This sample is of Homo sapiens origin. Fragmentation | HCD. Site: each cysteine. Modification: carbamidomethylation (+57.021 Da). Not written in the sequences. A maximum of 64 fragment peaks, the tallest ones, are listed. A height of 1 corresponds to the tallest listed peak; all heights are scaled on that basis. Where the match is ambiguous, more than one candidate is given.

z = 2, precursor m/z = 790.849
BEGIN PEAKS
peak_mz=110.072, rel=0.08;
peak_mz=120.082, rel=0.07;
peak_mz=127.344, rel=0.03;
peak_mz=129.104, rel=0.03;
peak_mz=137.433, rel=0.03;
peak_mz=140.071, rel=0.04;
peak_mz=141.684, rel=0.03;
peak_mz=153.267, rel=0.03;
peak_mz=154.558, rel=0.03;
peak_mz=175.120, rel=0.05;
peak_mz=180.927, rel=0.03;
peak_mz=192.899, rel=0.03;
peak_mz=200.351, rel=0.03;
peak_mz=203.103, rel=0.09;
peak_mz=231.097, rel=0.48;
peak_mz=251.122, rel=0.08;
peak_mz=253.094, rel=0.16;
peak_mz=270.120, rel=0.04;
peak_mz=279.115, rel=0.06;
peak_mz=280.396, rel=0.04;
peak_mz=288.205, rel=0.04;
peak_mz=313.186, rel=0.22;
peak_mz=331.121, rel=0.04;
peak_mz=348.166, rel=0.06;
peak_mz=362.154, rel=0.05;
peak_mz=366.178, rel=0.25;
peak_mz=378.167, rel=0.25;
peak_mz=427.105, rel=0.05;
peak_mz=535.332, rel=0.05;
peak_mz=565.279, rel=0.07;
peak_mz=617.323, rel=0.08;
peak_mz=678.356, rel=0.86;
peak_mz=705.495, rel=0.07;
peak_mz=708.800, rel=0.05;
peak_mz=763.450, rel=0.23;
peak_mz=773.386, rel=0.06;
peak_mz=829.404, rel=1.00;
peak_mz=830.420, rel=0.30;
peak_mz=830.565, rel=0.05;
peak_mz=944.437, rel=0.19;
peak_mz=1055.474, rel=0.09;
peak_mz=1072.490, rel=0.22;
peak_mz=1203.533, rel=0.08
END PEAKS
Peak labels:
- 175.12: y1
- 288.21: y2
- 617.32: y5
- 829.40: y7
- 944.44: y8
- 1072.49: y9
- 1203.53: y10
- 231.10: b2
- 378.17: b3
- 1055.47: y9-NH3
- 203.10: a2
- 251.12: int(FM-CO)
- 279.12: int(FM)
- 120.08: Imm-F
Interpretation: TEFMQDPDEEALR
Assignment confidence: confident
Calculated monoisotopic mass: 1579.6824 Da
Explained intensity: 48%
Bond coverage: 8 of 12
Protein: LIM domain-binding protein 3 (LDB3, O75112)
Residues: 284-296
Taxon: Homo sapiens
Measured neutral mass: 1579.683 Da
Order taken from the database: T1-E2, P7-D8, E9-A11